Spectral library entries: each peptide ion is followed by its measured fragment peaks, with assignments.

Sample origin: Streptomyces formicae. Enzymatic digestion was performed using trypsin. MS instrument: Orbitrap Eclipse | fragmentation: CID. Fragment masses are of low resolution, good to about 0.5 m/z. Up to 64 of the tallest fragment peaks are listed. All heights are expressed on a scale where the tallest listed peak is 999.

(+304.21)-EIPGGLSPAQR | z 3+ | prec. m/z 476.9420
productMz:175.05 | relInt:24 | annotation:y1
productMz:211.99 | relInt:29
productMz:236.07 | relInt:118 | annotation:y4²⁺
productMz:236.61 | relInt:36
productMz:258.04 | relInt:26
productMz:279.62 | relInt:178 | annotation:y5²⁺
productMz:280.06 | relInt:45
productMz:297.12 | relInt:25
productMz:322.63 | relInt:39
productMz:336.16 | relInt:45 | annotation:y6²⁺
productMz:351.16 | relInt:44
productMz:355.69 | relInt:42
productMz:364.64 | relInt:34
productMz:374.25 | relInt:49 | annotation:y3
productMz:379.69 | relInt:207 | annotation:b5²⁺
productMz:380.24 | relInt:61
productMz:394.17 | relInt:107
productMz:412.17 | relInt:100
productMz:418.26 | relInt:45
productMz:422.17 | relInt:54
productMz:422.66 | relInt:56
productMz:432.75 | relInt:232 | annotation:y9-H2O²⁺
productMz:433.25 | relInt:101
productMz:434.29 | relInt:53
productMz:435.73 | relInt:34
productMz:436.26 | relInt:749 | annotation:b6²⁺
productMz:436.73 | relInt:205
productMz:441.25 | relInt:37
productMz:441.76 | relInt:647 | annotation:y9²⁺
productMz:442.26 | relInt:148
productMz:449.24 | relInt:25
productMz:450.31 | relInt:31
productMz:450.72 | relInt:53
productMz:453.47 | relInt:34
productMz:459.06 | relInt:85
productMz:462.78 | relInt:24
productMz:463.42 | relInt:29
productMz:464.88 | relInt:27
productMz:465.24 | relInt:43
productMz:465.74 | relInt:73
productMz:466.27 | relInt:28
productMz:467.71 | relInt:35
productMz:468.14 | relInt:50
productMz:471.21 | relInt:999 | annotation:y4
productMz:472.25 | relInt:106 | annotation:y4 iso1
productMz:546.32 | relInt:26
productMz:547.32 | relInt:924 | annotation:b2
productMz:548.28 | relInt:117 | annotation:b2 iso1
productMz:558.31 | relInt:642 | annotation:y5
productMz:559.26 | relInt:134 | annotation:y5 iso1
productMz:635.30 | relInt:45
productMz:636.08 | relInt:26
productMz:636.47 | relInt:33
productMz:636.88 | relInt:60
productMz:671.35 | relInt:44 | annotation:y6
productMz:701.40 | relInt:83 | annotation:b4
productMz:758.06 | relInt:23
productMz:758.44 | relInt:359 | annotation:b5
productMz:759.49 | relInt:97 | annotation:b5 iso1
productMz:785.40 | relInt:61 | annotation:y8
productMz:871.53 | relInt:96 | annotation:b6
productMz:872.61 | relInt:26 | annotation:b6 iso1
productMz:958.52 | relInt:61 | annotation:b7
productMz:959.49 | relInt:30 | annotation:b7 iso1
Match probability: 0.99

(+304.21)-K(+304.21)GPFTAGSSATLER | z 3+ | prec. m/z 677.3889
productMz:369.22 | relInt:30 | annotation:b1²⁺
productMz:397.78 | relInt:31 | annotation:b2²⁺
productMz:404.36 | relInt:15
productMz:519.81 | relInt:57 | annotation:b4²⁺
productMz:548.26 | relInt:12
productMz:564.38 | relInt:23
productMz:570.33 | relInt:51
productMz:570.89 | relInt:14
productMz:581.48 | relInt:12
productMz:582.27 | relInt:15
productMz:605.80 | relInt:57 | annotation:b6²⁺
productMz:634.34 | relInt:24 | annotation:b7²⁺
productMz:642.33 | relInt:13
productMz:649.36 | relInt:16
productMz:651.22 | relInt:12
productMz:656.70 | relInt:12
productMz:657.14 | relInt:15
productMz:659.39 | relInt:58 | annotation:y6-NH3
productMz:662.70 | relInt:20
productMz:663.04 | relInt:18
productMz:663.82 | relInt:12
productMz:668.39 | relInt:12
productMz:671.37 | relInt:42 | annotation:precursor-H2O³⁺
productMz:721.41 | relInt:18
productMz:756.92 | relInt:14
productMz:798.33 | relInt:19
productMz:798.89 | relInt:12
productMz:807.43 | relInt:33 | annotation:b11²⁺
productMz:808.05 | relInt:24
productMz:820.43 | relInt:74 | annotation:y8
productMz:863.90 | relInt:20 | annotation:b12²⁺
productMz:891.52 | relInt:46
productMz:892.52 | relInt:13
productMz:900.93 | relInt:68
productMz:901.42 | relInt:44
productMz:927.98 | relInt:12
productMz:928.46 | relInt:84
productMz:928.98 | relInt:91 | annotation:b13²⁺
productMz:929.50 | relInt:49
productMz:930.04 | relInt:14
productMz:935.01 | relInt:71
productMz:935.46 | relInt:58
productMz:935.97 | relInt:27
productMz:936.44 | relInt:46
productMz:936.95 | relInt:58
productMz:937.45 | relInt:471
productMz:937.95 | relInt:999
productMz:938.43 | relInt:551
productMz:938.89 | relInt:101
productMz:939.50 | relInt:17
productMz:950.54 | relInt:14
productMz:951.38 | relInt:20
productMz:951.95 | relInt:54
productMz:992.50 | relInt:35 | annotation:y10
productMz:1193.65 | relInt:12
productMz:1195.58 | relInt:11
productMz:1196.60 | relInt:13
productMz:1197.68 | relInt:25
productMz:1198.65 | relInt:20
productMz:1236.47 | relInt:14
productMz:1293.60 | relInt:64 | annotation:y13
productMz:1294.60 | relInt:25 | annotation:y13 iso1
productMz:1717.87 | relInt:12
productMz:1719.80 | relInt:13
Match probability: 0.99

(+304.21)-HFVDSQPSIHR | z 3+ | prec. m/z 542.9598
productMz:295.12 | relInt:141 | annotation:y2-NH3 or b2²⁺
productMz:295.61 | relInt:32
productMz:305.18 | relInt:133 | annotation:y5²⁺
productMz:305.64 | relInt:23
productMz:312.14 | relInt:35 | annotation:y2
productMz:330.73 | relInt:76
productMz:331.24 | relInt:26
productMz:344.63 | relInt:154 | annotation:b3²⁺
productMz:345.15 | relInt:37
productMz:360.62 | relInt:36
productMz:402.19 | relInt:299 | annotation:b4²⁺
productMz:402.72 | relInt:89
productMz:412.64 | relInt:47
productMz:425.22 | relInt:26 | annotation:y3
productMz:436.66 | relInt:59
productMz:437.21 | relInt:26
productMz:442.29 | relInt:159 | annotation:b1
productMz:445.22 | relInt:50
productMz:445.71 | relInt:133 | annotation:b5²⁺
productMz:451.25 | relInt:34
productMz:454.24 | relInt:195
productMz:454.80 | relInt:36
productMz:486.76 | relInt:60
productMz:487.32 | relInt:23
productMz:491.77 | relInt:24
productMz:495.81 | relInt:115
productMz:496.37 | relInt:31
productMz:500.75 | relInt:556 | annotation:b6-H2O²⁺
productMz:501.29 | relInt:151
productMz:507.86 | relInt:43
productMz:508.27 | relInt:33
productMz:509.73 | relInt:623 | annotation:b6²⁺
productMz:510.27 | relInt:156
productMz:510.83 | relInt:31
productMz:512.30 | relInt:72 | annotation:y4
productMz:520.27 | relInt:25
productMz:524.76 | relInt:32
productMz:525.21 | relInt:46
productMz:530.85 | relInt:25
productMz:531.19 | relInt:60
productMz:531.57 | relInt:65
productMz:533.79 | relInt:31
productMz:534.29 | relInt:51
productMz:536.97 | relInt:147 | annotation:precursor-H2O³⁺
productMz:589.33 | relInt:78 | annotation:b2
productMz:593.27 | relInt:61
productMz:609.36 | relInt:999 | annotation:y5
productMz:610.32 | relInt:234 | annotation:y5 iso1
productMz:649.46 | relInt:30
productMz:688.40 | relInt:49 | annotation:b3
productMz:726.80 | relInt:61
productMz:727.32 | relInt:46
productMz:735.49 | relInt:24
productMz:736.76 | relInt:25
productMz:737.40 | relInt:60 | annotation:y6
productMz:803.43 | relInt:71 | annotation:b4
productMz:824.42 | relInt:75 | annotation:y7
productMz:825.41 | relInt:33 | annotation:y7 iso1
productMz:890.44 | relInt:26 | annotation:b5
productMz:922.47 | relInt:53
productMz:924.47 | relInt:29
productMz:939.46 | relInt:141 | annotation:y8
productMz:940.43 | relInt:49 | annotation:y8 iso1
productMz:1018.48 | relInt:68 | annotation:b6
Match probability: 0.99